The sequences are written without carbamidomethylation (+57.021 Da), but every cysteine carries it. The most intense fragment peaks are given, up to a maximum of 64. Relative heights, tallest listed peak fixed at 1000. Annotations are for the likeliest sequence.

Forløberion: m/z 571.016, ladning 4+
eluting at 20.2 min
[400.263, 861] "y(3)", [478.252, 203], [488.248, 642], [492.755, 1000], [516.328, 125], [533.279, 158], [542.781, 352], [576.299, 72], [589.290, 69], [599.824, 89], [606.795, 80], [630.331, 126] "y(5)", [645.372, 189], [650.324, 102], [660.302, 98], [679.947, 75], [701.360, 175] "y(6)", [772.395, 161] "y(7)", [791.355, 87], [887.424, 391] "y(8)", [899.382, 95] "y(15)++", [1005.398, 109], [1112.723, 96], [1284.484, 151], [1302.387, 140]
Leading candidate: LLDAACTKDENYDAADDPRK, 90%
Modified residues: only the fixed ones; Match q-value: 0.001; Precursor neutral mass: 2280.035 Da; Residues whose order the peaks leave open: L1-A5, C6-Y12, P18-K20

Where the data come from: This sample is of Arabidopsis thaliana origin. The sample: material: rosette leaf, StrepTactin affinity eluate. enzyme=trypsin. These spectra were measured on Q Exactive.